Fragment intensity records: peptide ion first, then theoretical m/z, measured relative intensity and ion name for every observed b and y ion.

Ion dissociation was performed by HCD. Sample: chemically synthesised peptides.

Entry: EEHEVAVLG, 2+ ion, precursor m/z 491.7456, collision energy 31
695.299(100) b(6)
794.368(87) b(7)
189.123(62) y(2)
624.262(26) b(5)
525.194(18) b(4)
724.399(10) y(7)
396.151(7) b(3)
362.703(6) y(7)^2
348.153(4) b(6)^2
288.192(2) y(3)
397.688(2) b(7)^2

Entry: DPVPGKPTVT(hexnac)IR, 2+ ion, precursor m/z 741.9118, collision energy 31
586.338(100) y(9)^2
1171.668(81) y(9)
889.499(71) y(6)
684.398(35) y(11)^2
213.087(20) b(2)
312.155(16) b(3)
635.872(9) y(10)^2
1074.615(7) y(8)
509.301(3) y(7)^2
175.119(2) y(1)
792.446(2) y(5)
1017.594(2) y(7)
1270.737(2) y(10)
537.811(1) y(8)^2

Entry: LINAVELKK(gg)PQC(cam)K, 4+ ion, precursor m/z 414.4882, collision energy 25
572.811(100) y(8)^2
622.345(54) y(9)^2
508.289(47) y(7)^2
412.255(46) b(4)
657.864(45) y(10)^2
532.255(37) y(4)
227.175(22) b(2)
451.747(22) y(6)^2
714.885(22) y(11)^2
341.218(16) b(3)
774.393(13) y(5)
147.113(8) y(1)
307.143(8) y(2)
514.620(6) y(12)^3
476.926(5) y(11)^3
902.488(4) y(6)
339.195(3) y(7)^3

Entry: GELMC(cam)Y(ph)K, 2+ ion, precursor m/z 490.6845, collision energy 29
681.214(100) y(4)
550.173(82) y(3)
794.298(60) y(5)
187.071(41) b(2)
390.142(23) y(2)
300.155(16) b(3)
397.652(16) y(5)^2
147.113(9) y(1)
341.110(8) y(4)^2

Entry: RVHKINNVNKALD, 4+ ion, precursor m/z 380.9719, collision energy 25
560.304(100) y(5)
431.754(67) b(7)^2
134.045(45) y(1)
374.732(38) b(6)^2
393.236(31) b(3)
425.586(26) b(11)^3
446.261(21) y(4)
481.288(17) b(8)^2
463.281(14) b(12)^3
637.876(14) b(11)^2
261.169(12) b(4)^2
602.357(12) b(10)^2
197.121(10) b(3)^2
317.711(10) b(5)^2
538.310(10) b(9)^2
247.129(7) y(2)
321.195(7) b(8)^3
521.331(7) b(4)
256.177(5) b(2)
330.190(5) y(6)^2
634.415(5) b(5)
659.372(5) y(6)

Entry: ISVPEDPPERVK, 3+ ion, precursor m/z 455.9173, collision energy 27
533.780(100) y(9)^2
363.219(51) y(6)^2
725.430(43) y(6)
583.314(13) y(10)^2
201.123(12) b(2)
628.378(11) y(5)
626.830(10) y(11)^2
840.457(6) y(7)
1066.553(3) y(9)
314.692(2) y(5)^2
420.732(2) y(7)^2
485.254(2) y(8)^2
969.500(2) y(8)
402.282(1) y(3)

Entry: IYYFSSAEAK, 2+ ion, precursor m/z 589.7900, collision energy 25
902.425(100) y(8)
277.155(45) b(2)
739.362(34) y(7)
592.294(20) y(6)
1065.489(18) y(9)
440.218(8) b(3)
451.716(5) y(8)^2
505.262(4) y(5)
218.150(3) y(2)
533.248(3) y(9)^2
418.230(2) y(4)
347.193(1) y(3)

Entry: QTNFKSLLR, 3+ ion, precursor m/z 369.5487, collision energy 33
488.319(100) y(4)
288.203(33) y(2)
175.119(27) y(1)
616.414(27) y(5)
401.287(23) y(3)
763.482(10) y(6)
308.711(6) y(5)^2
382.245(5) y(6)^2
439.266(4) y(7)^2
489.790(2) y(8)^2
230.114(1) b(2)
877.525(1) y(7)

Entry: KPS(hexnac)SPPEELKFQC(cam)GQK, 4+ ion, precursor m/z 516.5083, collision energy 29
866.417(100) b(13)^2
730.864(59) y(12)^2
767.350(42) y(6)
577.947(30) b(13)^3
504.768(22) y(8)^2
774.380(20) y(13)^2
226.155(16) b(2)
448.226(14) y(7)^2
682.337(14) y(11)^2
895.445(14) y(7)
147.113(11) y(1)
492.223(9) y(4)
620.282(8) y(5)
569.290(7) y(9)^2
487.578(6) y(12)^3
1008.530(6) y(8)
633.811(5) y(10)^2
332.193(2) y(3)
1363.667(2) y(11)